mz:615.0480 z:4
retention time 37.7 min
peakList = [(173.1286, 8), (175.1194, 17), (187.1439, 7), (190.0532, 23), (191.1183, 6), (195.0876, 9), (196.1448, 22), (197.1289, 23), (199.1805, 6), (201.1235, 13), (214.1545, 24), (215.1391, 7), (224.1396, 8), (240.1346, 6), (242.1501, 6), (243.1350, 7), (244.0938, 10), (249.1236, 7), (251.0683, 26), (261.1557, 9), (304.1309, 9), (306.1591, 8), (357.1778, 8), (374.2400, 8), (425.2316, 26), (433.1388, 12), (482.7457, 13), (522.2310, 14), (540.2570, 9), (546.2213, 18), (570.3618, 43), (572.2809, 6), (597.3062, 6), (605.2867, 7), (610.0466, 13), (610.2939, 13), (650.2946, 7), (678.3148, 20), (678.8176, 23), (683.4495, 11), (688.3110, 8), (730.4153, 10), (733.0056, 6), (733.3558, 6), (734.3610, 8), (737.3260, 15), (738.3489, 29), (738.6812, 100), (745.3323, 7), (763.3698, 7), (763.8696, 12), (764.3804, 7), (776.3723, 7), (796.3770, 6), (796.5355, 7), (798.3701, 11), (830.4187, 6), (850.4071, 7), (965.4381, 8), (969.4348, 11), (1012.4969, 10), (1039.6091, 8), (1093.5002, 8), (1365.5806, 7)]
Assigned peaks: 738.35 -> b(13)-NH3²⁺, 175.12 -> y(1), 737.33 -> y(6), 522.23 -> y(4), 610.29 -> b(11)-NH3²⁺, 306.16 -> y(2), 965.44 -> y(8), 1093.50 -> y(9), 650.29 -> y(5), 850.41 -> y(7), 572.28 -> y(19)⁴⁺
Peptide candidates:
- NGSLEDHIEQLKQDLSQSEMR | 0.90
Calculated monoisotopic mass: 2456.1602 Da
Share of listed intensity explained: 16%
Backbone bonds with an ion: 9 of 20
Protein match: Uncharacterized protein (pdam_00001018, A0A3M6T619)

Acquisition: The sample was prepared from Pocillopora acuta. Recorded for this sample: material: whole larvae (pool of 10); time: planula larva. The protease here was trypsin. Instrument: Q Exactive HF; fragmentation: HCD.